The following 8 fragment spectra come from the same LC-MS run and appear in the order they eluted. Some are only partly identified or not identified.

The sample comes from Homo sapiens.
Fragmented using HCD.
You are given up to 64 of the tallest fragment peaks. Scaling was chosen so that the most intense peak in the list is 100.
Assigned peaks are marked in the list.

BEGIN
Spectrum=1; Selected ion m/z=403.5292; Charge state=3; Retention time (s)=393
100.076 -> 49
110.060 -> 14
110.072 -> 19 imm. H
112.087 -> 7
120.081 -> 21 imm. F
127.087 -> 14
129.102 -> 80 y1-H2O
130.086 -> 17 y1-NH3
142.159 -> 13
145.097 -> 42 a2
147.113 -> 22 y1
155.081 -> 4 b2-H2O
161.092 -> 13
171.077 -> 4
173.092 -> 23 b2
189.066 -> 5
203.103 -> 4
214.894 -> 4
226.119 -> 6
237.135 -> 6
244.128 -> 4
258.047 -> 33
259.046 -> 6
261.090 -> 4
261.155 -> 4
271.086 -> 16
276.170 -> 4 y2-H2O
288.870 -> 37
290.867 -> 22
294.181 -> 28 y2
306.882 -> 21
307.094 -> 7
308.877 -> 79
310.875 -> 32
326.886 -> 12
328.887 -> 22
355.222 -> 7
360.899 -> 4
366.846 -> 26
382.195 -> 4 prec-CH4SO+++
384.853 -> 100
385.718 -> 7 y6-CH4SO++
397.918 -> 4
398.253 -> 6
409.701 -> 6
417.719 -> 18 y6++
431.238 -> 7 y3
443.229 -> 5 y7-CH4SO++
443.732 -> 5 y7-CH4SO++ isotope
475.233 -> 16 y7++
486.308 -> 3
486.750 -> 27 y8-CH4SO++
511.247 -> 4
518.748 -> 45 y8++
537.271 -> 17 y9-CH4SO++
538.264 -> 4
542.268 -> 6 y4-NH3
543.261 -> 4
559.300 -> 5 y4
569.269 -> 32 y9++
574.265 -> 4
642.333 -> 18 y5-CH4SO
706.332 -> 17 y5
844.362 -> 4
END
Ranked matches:
1. ATSDKM(ox)QHFK (0.99)
Observed mass: 1207.566 Da | Residues whose order the peaks leave open: none

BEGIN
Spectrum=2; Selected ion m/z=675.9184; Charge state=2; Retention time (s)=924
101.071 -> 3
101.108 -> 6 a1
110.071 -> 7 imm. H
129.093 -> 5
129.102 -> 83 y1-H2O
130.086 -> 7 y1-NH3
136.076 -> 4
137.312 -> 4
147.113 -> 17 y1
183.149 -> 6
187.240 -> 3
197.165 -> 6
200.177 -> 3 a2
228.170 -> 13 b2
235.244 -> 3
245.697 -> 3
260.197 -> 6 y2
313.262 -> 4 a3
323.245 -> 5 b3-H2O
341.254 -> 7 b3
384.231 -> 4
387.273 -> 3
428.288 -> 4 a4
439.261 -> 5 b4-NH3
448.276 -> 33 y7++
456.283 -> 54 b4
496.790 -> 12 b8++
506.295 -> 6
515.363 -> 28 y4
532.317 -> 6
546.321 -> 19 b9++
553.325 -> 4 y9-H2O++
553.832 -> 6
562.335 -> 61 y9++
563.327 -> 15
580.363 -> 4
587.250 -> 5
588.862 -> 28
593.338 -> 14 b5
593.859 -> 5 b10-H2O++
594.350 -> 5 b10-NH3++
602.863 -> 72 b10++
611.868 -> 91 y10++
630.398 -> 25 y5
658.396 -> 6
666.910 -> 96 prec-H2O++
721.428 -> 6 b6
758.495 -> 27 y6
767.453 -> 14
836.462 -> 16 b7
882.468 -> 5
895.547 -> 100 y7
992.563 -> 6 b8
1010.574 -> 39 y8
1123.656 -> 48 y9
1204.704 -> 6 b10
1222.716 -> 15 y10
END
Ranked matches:
1. KVLDHKDRVLK (0.99)
Observed mass: 1349.822 Da | Residues whose order the peaks leave open: none

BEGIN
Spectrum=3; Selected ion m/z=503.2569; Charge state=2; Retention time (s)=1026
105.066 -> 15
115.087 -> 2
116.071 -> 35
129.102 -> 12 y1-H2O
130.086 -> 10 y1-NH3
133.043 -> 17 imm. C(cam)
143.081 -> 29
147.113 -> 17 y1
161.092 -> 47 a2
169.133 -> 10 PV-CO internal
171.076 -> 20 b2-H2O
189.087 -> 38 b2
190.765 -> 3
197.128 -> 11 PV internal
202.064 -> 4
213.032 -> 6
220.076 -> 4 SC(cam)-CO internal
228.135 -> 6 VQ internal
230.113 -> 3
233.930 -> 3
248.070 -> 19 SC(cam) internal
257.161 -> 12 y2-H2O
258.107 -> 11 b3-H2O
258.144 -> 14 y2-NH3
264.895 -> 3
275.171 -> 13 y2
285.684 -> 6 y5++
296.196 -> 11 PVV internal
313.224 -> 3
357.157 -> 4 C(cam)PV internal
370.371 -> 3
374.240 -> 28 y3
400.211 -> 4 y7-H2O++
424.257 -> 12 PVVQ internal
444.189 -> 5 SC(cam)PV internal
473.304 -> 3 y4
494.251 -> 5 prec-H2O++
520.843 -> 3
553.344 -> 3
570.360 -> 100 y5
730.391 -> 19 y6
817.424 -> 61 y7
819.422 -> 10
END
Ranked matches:
1. STSC(cam)PVVQK (0.99)
Observed mass: 1004.499 Da | Residues whose order the peaks leave open: S1-T2

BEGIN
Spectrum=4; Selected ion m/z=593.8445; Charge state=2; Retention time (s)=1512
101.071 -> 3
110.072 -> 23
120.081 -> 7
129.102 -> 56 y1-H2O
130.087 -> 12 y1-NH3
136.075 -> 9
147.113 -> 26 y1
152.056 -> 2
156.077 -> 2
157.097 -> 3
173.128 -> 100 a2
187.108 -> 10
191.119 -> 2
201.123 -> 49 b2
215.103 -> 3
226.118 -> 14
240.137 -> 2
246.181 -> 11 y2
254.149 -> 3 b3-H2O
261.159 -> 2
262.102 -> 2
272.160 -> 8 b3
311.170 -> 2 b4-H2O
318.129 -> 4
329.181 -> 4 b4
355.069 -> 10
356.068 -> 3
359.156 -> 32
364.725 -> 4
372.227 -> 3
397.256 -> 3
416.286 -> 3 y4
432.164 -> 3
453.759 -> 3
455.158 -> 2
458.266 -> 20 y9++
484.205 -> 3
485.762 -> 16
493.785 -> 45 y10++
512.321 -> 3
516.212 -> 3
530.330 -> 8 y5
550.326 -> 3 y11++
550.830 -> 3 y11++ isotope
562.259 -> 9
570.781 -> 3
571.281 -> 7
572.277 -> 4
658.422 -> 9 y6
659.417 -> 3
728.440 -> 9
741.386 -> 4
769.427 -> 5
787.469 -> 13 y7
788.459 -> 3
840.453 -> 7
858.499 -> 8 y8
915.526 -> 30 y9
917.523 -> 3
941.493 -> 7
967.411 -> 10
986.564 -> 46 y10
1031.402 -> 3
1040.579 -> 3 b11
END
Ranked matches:
1. SLAGAEKNGLVK (0.99)
Observed mass: 1185.674 Da | Residues whose order the peaks leave open: G9-L10

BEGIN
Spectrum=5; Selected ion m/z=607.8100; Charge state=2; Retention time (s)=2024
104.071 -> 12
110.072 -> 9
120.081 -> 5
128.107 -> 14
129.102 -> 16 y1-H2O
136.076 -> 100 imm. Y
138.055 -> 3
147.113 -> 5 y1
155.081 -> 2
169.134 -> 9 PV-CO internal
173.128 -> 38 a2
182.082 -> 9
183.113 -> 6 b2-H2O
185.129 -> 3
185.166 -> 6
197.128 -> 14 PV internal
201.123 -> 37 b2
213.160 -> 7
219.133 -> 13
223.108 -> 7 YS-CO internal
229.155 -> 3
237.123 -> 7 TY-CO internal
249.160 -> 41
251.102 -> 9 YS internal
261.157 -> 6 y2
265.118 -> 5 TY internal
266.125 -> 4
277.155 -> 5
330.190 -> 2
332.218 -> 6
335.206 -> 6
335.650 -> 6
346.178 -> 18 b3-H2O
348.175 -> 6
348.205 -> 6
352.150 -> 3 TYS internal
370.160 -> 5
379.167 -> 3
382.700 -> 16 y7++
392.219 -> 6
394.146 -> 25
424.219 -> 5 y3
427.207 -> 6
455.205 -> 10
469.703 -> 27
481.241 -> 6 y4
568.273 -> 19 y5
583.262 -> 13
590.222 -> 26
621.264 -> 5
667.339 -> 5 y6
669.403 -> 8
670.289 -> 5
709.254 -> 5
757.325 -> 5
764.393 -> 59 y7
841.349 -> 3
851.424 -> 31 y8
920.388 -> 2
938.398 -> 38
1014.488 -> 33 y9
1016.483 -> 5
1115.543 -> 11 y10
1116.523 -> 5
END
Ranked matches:
1. VTYSPVSGYNK (0.99)
Observed mass: 1213.605 Da | Residues whose order the peaks leave open: none

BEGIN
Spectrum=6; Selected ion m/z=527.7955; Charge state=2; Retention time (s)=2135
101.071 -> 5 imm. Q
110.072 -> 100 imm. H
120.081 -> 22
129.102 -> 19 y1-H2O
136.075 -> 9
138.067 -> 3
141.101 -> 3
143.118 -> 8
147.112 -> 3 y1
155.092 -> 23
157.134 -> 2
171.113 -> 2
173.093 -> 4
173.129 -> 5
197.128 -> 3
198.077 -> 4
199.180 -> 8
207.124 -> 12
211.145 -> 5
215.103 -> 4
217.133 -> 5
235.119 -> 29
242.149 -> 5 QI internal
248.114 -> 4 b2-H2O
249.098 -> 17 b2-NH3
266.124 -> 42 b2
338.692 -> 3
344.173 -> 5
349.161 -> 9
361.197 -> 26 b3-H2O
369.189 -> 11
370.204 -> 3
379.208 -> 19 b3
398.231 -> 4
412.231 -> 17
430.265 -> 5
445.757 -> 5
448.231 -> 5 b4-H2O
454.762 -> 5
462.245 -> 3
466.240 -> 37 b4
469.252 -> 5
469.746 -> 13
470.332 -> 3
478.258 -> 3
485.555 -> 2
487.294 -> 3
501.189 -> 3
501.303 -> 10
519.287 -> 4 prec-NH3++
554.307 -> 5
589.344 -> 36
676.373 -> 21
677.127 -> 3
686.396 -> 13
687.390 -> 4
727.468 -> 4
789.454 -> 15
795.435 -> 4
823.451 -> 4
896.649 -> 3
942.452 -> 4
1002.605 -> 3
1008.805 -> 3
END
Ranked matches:
1. HQISN(deam)LLTK (0.70)
2. HQISNLLTK picked at isotope +1 (0.05)
3. none of these (0.25)
Deamidation and a 13C precursor both add about 1 Da.
Observed mass: 1053.576 Da

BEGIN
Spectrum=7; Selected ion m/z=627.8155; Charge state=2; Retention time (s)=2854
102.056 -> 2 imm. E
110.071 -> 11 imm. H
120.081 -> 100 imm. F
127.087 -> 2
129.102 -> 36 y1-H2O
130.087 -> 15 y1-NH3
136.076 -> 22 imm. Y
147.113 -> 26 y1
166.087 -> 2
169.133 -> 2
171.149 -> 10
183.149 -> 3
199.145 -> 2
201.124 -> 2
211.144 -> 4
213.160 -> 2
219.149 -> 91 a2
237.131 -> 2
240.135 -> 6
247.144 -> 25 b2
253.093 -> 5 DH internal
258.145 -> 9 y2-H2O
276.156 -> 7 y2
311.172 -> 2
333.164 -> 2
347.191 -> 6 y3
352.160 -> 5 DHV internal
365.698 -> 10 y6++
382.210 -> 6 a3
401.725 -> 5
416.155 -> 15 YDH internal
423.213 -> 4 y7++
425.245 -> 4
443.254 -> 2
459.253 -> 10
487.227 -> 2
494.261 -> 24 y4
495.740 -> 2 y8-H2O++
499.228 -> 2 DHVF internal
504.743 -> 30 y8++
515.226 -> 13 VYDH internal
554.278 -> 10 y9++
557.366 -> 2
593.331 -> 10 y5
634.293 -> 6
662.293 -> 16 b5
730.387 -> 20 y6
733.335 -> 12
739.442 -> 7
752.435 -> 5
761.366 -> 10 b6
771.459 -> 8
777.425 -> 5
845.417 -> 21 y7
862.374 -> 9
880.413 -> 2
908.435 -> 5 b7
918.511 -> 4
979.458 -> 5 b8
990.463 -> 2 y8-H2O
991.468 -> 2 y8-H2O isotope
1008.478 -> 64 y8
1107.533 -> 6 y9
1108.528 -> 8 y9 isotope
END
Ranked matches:
1. FVYDHVFAEK (0.99)
Observed mass: 1253.616 Da | Residues whose order the peaks leave open: none

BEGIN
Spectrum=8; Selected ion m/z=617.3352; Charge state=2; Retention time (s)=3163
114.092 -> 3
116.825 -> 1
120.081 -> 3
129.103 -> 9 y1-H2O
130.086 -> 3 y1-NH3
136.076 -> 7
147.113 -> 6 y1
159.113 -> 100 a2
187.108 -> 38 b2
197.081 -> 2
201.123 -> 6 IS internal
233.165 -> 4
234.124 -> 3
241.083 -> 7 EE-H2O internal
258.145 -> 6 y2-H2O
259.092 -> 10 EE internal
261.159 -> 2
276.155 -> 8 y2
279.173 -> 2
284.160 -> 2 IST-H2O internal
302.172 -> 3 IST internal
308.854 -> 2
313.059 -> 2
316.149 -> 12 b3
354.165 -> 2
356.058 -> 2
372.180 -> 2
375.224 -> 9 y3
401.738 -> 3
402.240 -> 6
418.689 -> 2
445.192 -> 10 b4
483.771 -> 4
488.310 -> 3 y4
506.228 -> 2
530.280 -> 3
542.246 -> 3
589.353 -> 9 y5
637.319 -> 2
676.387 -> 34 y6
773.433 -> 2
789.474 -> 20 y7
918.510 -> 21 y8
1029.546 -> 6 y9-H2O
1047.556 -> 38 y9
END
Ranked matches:
1. SVEEISTLVQ(deam)K (0.99)
Observed mass: 1232.656 Da | Residues whose order the peaks leave open: S1-V2